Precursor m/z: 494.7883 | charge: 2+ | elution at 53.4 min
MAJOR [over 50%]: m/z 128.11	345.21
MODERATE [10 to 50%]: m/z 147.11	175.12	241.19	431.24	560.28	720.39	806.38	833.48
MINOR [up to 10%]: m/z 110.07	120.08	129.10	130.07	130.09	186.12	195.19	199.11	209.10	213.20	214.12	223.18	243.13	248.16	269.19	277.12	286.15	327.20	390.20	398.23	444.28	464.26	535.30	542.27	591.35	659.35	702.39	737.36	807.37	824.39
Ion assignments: immonium F (120.08) | a1 (128.11) | y1-H2O (129.10) | y1-NH3 (130.09) | y1 (147.11) | PT internal (199.11) | a2 (241.19) | IE internal (243.13) | y2 (248.16) | b2 (269.19) | EF internal (277.12) | y3-H2O (327.20) | y3 (345.21) | IEF internal (390.20) | b3 (398.23) | y4 (444.28) | y5 (591.35) | y6 (720.39) | y7 (833.48)
Proposed sequence: [+42.0106]-IIEFVPTK
Assignment confidence: 90%
Competing matches: none in contention
Modifications: acetylation on the N-terminus | Intensity explained: 68% | Bond coverage: 7 of 7 | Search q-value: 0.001 | Protein's organism: Homo sapiens | Measured neutral mass: 987.562 Da | Order taken from the database: none

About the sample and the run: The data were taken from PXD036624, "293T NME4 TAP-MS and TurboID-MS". Sample organism: Homo sapiens. The sample: strain: HEK293T; material: cells; treatment: bait: NME4. The digestion used trypsin. Acquisition details: instrument Q Exactive HF, fragmentation HCD.